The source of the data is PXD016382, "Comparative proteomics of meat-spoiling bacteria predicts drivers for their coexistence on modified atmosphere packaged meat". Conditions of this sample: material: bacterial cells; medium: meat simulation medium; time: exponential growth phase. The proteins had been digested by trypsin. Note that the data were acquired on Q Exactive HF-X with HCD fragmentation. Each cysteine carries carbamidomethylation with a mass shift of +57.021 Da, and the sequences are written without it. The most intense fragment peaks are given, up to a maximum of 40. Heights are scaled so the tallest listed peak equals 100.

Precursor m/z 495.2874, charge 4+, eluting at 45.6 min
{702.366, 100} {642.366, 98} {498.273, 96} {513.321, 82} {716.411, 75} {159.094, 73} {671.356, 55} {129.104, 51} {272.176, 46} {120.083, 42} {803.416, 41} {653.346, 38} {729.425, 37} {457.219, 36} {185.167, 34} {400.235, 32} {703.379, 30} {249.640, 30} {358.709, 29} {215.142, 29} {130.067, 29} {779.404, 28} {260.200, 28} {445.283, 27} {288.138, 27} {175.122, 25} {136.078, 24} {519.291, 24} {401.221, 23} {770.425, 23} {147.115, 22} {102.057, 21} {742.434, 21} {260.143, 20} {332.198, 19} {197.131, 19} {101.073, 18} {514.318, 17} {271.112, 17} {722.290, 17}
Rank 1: AKDILTEHEVQLGVIANK
Estimated confidence: 60%
Fragment matches:
ion	m/z
y1	147.115
y3	332.198
y4	445.283